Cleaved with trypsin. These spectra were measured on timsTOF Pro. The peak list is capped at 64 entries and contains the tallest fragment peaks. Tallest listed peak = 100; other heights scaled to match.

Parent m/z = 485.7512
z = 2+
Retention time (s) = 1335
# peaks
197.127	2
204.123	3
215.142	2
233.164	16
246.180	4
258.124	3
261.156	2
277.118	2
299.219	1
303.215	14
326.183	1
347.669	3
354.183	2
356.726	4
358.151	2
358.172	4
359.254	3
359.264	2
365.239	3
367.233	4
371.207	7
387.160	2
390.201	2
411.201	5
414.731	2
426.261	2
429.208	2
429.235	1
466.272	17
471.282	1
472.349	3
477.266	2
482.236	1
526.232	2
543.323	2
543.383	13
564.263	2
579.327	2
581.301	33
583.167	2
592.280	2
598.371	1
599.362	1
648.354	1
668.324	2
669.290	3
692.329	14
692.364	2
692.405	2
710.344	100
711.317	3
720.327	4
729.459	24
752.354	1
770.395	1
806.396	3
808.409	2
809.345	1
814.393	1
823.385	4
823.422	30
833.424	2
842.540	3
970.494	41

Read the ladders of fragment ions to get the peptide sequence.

Converting the precursor at m/z 485.7512 (2+) to neutral mass gives 969.488 Da.

y-ion series, C-terminus onward, starting at 19.018 (water plus a proton):
y2 303.215: +284.197 = possibly K + R
y3 466.272: +163.057 = Y
y4 581.301: +115.029 = D
y5 710.344: +129.043 = E
y6 823.422: +113.078 = L/I
Intact peptide (MH+) less the final y ion: 147.07 = F

b series read N-terminus first; origin at a proton (1.007):
b2 261.156: +260.149 = possibly F + L/I
b3 390.201: +129.045 = E

Together the steps give FLEDY<gap 284.197>, with each open stretch written as its mass. Read L as L or I.

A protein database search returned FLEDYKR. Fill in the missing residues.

284.197 Da is KR, whose residues add up to 284.196.
Its calculated mass is 969.492 Da, and the precursor gives 969.488.

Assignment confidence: very strong
Ions assigned: 233.164 -> a2, 261.156 -> b2, 303.215 -> y2, 390.201 -> b3, 466.272 -> y3, 581.301 -> y4, 692.329 -> y5-H2O, 710.344 -> y5, 806.396 -> y6-NH3, 823.422 -> y6, 970.494 -> prec